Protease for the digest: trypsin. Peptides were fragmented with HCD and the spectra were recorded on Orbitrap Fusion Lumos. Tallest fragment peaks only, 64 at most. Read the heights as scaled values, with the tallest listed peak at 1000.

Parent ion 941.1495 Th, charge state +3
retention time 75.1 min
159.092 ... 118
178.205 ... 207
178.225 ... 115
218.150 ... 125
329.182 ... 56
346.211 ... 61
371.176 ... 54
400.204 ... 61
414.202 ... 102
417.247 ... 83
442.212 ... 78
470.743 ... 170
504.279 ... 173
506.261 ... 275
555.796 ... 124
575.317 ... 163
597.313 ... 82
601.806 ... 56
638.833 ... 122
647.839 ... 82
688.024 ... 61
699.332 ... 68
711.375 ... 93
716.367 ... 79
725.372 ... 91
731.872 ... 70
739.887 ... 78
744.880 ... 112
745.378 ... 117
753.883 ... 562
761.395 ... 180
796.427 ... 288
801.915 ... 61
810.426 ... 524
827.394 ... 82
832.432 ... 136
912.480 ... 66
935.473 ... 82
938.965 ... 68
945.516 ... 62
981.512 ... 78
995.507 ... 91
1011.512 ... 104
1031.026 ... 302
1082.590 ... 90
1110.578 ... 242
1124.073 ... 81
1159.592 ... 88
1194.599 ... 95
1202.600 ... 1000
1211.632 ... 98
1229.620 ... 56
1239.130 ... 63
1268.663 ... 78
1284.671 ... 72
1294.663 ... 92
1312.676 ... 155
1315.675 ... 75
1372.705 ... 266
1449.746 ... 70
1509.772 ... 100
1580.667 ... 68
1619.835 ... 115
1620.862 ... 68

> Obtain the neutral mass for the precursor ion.
2820.427 Da, i.e. (m/z − 1.00728) × 3.

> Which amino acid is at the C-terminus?
Residue: lysine (K).

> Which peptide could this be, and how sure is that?
GRQYQGHLAVTTHGLPC(cam)LAWASAQAK
Chance of being right: 0.99

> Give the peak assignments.
mz,ion
1202.600,y11
753.883,b14^2
810.426,b15^2
1031.026,b19^2
506.261,b9^2
1372.705,y13
1110.578,b10
761.395,y7
504.279,y5
470.743,b8^2
575.317,y6
1312.676,b12
832.432,y8
218.150,y2
555.796,b10^2
159.092,W immonium
745.378,b14-NH3^2
1619.835,b15
744.880,b14-H2O^2
1011.512,b9
414.202,b7^2
1509.772,y14
1211.632,b11
1194.599,b11-NH3
1294.663,b12-H2O
725.372,b13^2
995.507,b18^2
1082.590,a10
1159.592,b21^2
417.247,y4
597.313,b11-H2O^2
647.839,b12-H2O^2
827.394,b7
935.473,precursor-NH3^3
1124.073,b20^2
716.367,b13-H2O^2
442.212,int. PC(cam)LA
1315.675,y12
1449.746,b13
938.965,b17^2
699.332,int. PC(cam)LAWA
945.516,y9
801.915,b15-NH3^2
346.211,y3
329.182,y3-NH3
601.806,y11^2
1229.620,b23-H2O^2
371.176,int. LPC(cam)

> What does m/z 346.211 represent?
The ion y3 gives the peak at m/z 346.211; it corresponds to the last 3 residues (QAK), charge 1+.